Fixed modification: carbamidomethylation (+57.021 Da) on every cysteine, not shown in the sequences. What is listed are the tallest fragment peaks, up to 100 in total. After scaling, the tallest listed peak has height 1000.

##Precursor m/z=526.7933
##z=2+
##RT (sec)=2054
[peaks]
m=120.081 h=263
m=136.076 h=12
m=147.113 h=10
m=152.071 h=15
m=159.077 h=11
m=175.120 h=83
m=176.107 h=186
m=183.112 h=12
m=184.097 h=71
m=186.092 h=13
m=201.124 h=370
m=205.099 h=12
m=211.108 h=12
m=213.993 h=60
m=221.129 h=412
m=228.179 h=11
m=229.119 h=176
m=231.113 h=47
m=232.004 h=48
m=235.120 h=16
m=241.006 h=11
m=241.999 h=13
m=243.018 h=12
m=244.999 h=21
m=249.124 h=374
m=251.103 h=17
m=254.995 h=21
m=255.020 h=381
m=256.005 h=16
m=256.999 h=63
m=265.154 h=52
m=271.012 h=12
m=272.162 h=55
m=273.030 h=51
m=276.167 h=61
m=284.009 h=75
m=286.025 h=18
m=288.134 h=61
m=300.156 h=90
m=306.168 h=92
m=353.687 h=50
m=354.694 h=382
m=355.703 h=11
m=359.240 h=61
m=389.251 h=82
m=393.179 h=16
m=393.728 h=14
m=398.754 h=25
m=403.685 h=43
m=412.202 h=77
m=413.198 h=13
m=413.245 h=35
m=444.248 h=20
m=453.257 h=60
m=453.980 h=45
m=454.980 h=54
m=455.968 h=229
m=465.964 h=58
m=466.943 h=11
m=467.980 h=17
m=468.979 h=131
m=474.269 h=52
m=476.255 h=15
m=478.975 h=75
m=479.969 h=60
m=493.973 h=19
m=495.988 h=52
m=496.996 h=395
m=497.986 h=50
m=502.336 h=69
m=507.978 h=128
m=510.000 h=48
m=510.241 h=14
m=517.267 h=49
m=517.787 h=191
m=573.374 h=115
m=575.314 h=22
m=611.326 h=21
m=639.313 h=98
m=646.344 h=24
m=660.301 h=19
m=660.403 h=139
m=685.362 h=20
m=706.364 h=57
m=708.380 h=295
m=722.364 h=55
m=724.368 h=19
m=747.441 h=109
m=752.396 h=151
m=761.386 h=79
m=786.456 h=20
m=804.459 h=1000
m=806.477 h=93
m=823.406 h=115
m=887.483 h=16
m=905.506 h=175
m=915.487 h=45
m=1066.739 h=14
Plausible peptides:
- FTGSSALLTR (very high)
Theoretical neutral mass: 1051.5662 Da
Precursor mass error: +5.5 ppm
Matched intensity: 39%
Protein's organism: Homo sapiens
Interpreted peaks: 175.12 y_1, 276.17 y_2, 389.25 y_3, 502.34 y_4, 573.37 y_5, 660.40 y_6, 747.44 y_7, 804.46 y_8, 905.51 y_9, 453.26 y_9++, 249.12 b_2, 393.18 b_4, 786.46 y_8-H2O, 393.73 y_8-H2O++, 444.25 y_9-H2O++, 231.11 b_2-H2O, 288.13 b_3-H2O, 221.13 a_2, 517.79 precursor-H2O++, 272.16 int SAL, 120.08 immonium F

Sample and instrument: Source organism: Homo sapiens. Dissociation method: HCD.